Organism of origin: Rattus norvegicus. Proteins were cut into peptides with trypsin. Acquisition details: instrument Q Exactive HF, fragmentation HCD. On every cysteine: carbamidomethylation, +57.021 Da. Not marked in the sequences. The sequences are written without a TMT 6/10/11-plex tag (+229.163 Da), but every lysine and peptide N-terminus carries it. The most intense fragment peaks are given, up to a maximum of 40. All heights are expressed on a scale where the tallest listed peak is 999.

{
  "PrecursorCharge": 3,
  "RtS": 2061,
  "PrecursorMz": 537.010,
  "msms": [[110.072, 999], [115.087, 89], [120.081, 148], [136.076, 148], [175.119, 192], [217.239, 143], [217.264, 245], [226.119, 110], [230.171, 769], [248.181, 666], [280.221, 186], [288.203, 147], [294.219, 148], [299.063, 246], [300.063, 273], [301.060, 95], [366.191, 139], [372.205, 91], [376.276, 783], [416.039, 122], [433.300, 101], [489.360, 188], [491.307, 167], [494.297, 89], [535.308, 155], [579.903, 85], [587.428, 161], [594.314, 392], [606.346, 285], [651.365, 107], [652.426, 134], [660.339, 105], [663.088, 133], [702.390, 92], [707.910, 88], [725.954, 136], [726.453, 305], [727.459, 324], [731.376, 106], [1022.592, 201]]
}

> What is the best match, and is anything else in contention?
1) KPCIYIK	0.99

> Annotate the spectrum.
376.276 = y1, 230.171 = cleaved tag, 1022.592 = y6, 489.360 = y2, 587.428 = b1, 136.076 = immonium Y, 294.219 = b1^2+, 652.426 = y3

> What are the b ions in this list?
b1.

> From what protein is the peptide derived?
Otoferlin (Otof, Q9ERC5), residues 724 to 730; it is shared, with other genes numbering 1.

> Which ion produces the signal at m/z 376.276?
Ion: y1. m/z: 376.276. Corresponds to the last residue (K), charge 1+.